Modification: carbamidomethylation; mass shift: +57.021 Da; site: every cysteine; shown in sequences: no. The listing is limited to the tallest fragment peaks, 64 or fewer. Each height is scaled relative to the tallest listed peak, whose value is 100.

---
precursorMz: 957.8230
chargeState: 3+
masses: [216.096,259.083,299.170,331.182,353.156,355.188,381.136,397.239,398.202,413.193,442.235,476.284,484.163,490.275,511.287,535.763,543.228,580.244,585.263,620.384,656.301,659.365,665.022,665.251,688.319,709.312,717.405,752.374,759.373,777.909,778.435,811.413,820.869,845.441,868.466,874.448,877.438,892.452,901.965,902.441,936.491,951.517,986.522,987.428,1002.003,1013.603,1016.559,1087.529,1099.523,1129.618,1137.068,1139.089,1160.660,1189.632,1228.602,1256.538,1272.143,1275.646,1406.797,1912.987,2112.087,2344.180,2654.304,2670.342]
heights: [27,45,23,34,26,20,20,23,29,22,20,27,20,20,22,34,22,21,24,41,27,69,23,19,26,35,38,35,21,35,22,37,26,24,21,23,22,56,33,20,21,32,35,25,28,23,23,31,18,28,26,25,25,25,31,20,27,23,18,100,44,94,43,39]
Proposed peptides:
* TVQSLACLEEADHTVGFILQLSHFR, probability 0.90
Formula: C127H199N35O39S
Error: +3.0 ppm
Backbone bonds with an ion: 6 of 24
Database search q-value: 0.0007
Taxon: Mus musculus
Observed mass: 2870.447 Da
Order not fixed by the main ion series: T1-Q3, S4-C7, L8-G16, I18-Q20, L21-H23, F24-R25
Fragment annotation: {"398.20": "b4-H2O", "511.29": "b5-H2O", "659.37": "y5", "1013.60": "y8", "1160.66": "y9", "1272.14": "y22 2+", "1275.65": "b23 2+", "2112.09": "y18", "2654.30": "y23-NH3"}

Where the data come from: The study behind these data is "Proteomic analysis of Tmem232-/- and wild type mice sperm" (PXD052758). The sample comes from Mus musculus. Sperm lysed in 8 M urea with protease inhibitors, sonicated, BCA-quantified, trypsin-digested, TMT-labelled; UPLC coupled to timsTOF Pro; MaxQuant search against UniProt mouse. Sample details: material: sperm from caudal epididymis; time: 8 weeks old; multiplexed genotypes: Tmem232 knockout and wild type. The enzyme used for digestion was trypsin. Data were collected on timsTOF Pro. Processing: isotope clusters collapsed and converted to charge 1; other peaks left as measured.